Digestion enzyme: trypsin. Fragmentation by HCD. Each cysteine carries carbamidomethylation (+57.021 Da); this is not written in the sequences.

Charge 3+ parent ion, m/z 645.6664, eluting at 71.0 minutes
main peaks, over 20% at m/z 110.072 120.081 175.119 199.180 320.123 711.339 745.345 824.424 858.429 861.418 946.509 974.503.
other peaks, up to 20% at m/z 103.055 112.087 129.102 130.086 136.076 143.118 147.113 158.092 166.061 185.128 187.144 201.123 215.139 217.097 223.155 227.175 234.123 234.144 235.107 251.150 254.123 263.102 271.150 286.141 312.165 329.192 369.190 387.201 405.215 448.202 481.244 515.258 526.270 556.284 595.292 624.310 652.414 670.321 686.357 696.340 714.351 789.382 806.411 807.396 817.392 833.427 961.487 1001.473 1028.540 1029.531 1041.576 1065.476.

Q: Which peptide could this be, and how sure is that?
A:
* RNPSASTFLHLSTNSFR | 99%

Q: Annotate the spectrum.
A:
110.072: immonium H
120.081: immonium F
711.339: y6
824.424: y7
946.509: a9
974.503: b9
861.418: b8
175.119: y1
961.487: y8
833.427: a8
714.351: b7
251.150: internal LH
223.155: internal LH-CO
696.340: b7-H2O
235.107: internal SF
158.092: y1-NH3
217.097: internal SF-H2O
481.244: y8++
624.310: y5
686.357: a7
112.087: immonium R-NH3
271.150: b2
807.396: b15++
556.284: b10++
526.270: b5
595.292: b6-H2O
201.123: internal LS
806.411: y7-H2O
254.123: b2-NH3

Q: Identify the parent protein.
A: Hyaluronidase-2 (HYAL2, Q12891), residues 379 to 395.

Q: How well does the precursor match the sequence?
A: The calculated m/z comes out at 645.6659, for an error of +0.8 ppm.